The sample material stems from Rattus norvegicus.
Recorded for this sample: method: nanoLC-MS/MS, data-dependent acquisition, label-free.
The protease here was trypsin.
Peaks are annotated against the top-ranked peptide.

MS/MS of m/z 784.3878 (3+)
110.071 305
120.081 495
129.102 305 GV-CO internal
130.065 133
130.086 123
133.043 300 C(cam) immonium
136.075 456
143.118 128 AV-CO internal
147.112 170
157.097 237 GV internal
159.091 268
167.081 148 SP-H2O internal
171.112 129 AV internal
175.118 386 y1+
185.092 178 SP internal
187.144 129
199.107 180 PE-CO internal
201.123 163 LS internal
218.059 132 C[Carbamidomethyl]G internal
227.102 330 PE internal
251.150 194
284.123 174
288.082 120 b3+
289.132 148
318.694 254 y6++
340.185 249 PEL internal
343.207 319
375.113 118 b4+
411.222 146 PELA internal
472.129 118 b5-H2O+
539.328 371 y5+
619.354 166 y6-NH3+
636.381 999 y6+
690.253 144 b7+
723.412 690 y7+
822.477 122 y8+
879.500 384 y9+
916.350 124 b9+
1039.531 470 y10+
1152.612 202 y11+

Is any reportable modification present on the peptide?
Yes. On the peptide: carbamidomethylation on C14.

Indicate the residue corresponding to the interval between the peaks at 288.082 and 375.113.
They sit 87.031 apart, and that matches serine (S) (residue mass 87.032).

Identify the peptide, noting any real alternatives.
#1 DGDSDLSPELAVLC[Carbamidomethyl]GVSPPGPIR, near certain

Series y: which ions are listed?
y1, y5, y6, y7, y8, y9, y10 and y11.

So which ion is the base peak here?
At m/z 636.381 the ion is y6+, which denotes the last 6 residues (PPGPIR), charge 1+.